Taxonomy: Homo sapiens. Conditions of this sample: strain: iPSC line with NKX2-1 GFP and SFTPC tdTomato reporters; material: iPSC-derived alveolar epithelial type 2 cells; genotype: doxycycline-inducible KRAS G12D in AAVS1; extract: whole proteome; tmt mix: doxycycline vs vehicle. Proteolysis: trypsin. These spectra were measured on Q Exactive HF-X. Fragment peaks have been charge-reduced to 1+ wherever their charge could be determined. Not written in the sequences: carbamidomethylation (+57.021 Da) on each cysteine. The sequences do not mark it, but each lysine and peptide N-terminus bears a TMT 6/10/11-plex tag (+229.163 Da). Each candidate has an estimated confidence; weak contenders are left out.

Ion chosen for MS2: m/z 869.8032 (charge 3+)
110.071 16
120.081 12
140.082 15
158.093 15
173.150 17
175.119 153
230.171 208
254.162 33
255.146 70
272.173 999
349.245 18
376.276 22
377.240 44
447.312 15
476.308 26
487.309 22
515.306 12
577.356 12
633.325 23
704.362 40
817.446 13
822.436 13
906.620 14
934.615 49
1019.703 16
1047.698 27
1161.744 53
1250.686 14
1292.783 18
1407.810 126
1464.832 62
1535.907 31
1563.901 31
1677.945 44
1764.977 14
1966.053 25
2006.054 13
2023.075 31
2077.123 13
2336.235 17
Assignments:
  175.119 y1 +R
  272.173 y2 +P
  377.240 b1 +F
  476.308 b2 +V
  577.356 b3 +T
  934.615 b4 +K
  1047.698 b5 +I
  1161.744 b6 +N
  1292.783 b7 +M
  1407.810 b8 +N[Deamidated]
  1464.832 b9 +G
  1563.901 b10 +V
  1677.945 b11 +N
  1764.977 b12 +S
  1966.053 b14 +SN
  2023.075 b15 +G
  2336.235 b18 +VVD
  158.093 y1-NH3
  254.162 y2-H2O
  255.146 y2-NH3
  2006.054 b15-NH3
  349.245 a1
  906.620 a4
  1019.703 a5
  1535.907 a10
  120.081 imm(F)
  230.171 tag ion
Proposed sequence: FVTKINMN[Deamidated]GVNSSNGVVDPR
Assignment confidence: 0.99
Modified residues: deamidation on N8
Elemental formula: C107[13C]8H189N29[15N]2O35S
Theoretical neutral mass: 2606.3892 Da
Explained intensity: 90%
Backbone bonds with an ion: 16 of 19
Source protein: Ubiquitin-conjugating enzyme E2 variant 1 (UBE2V1, Q13404)
Location: 84-103
Organism: Homo sapiens
Observed mass: 2606.388 Da